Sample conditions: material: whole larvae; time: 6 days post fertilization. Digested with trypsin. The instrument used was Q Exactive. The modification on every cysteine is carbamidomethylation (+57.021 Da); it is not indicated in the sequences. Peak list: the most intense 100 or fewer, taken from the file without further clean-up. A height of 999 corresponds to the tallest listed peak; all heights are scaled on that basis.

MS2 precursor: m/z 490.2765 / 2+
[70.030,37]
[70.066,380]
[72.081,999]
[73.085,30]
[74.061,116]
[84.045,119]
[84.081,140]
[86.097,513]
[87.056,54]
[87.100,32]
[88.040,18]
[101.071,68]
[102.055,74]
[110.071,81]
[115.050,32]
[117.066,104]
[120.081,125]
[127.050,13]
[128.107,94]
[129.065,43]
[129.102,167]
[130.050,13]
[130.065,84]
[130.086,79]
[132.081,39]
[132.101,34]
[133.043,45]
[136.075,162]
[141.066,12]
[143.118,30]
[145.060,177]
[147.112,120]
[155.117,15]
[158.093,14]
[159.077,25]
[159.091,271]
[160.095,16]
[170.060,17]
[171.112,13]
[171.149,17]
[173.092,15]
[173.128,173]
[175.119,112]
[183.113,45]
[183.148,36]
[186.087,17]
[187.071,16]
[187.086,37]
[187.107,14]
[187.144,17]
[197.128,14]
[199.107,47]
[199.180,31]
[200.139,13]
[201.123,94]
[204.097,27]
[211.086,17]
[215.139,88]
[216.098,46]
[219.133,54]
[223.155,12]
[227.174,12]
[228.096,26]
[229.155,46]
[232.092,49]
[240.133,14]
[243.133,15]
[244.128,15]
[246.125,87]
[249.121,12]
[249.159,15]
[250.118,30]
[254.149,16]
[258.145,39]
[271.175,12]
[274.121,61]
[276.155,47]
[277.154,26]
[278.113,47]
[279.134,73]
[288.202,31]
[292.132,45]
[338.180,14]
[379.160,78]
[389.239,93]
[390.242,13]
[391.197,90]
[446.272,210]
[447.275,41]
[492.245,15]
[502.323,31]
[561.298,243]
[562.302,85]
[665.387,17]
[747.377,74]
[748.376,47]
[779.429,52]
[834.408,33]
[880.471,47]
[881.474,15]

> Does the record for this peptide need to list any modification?
None to report.

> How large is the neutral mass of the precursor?
By the relation M = (m/z − 1.00728) × 2, M is 978.538 Da.

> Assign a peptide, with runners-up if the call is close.
VTNYIIEK (confident)

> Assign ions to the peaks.
72.081 = immonium V; 86.097 = immonium L/I; 173.128 = a(2); 129.102 = y(1)-18; 136.075 = immonium Y; 84.081 = immonium K-17; 147.112 = y(1); 84.045 = immonium E-18; 74.061 = immonium T; 201.123 = b(2); 389.239 = y(3); 391.197 = internal NYI; 130.086 = y(1)-17; 379.160 = internal TNY; 102.055 = immonium E; 87.056 = immonium N; 779.429 = y(6); 276.155 = y(2); 880.471 = y(7); 183.113 = b(2)-18; 258.145 = y(2)-18; 87.100 = immonium L/I+i; 502.323 = y(4); 73.085 = immonium V+i; 665.387 = y(5); 492.245 = internal TNYI; 881.474 = y(7)+i; 390.242 = y(3)+i

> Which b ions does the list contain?
b2.

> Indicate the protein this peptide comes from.
Titin isoform X1 (ttn.1, A0AC58GHJ4), residues 25491 to 25498.

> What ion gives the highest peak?
m/z 72.081 is assigned as immonium V, that is, the immonium ion of valine.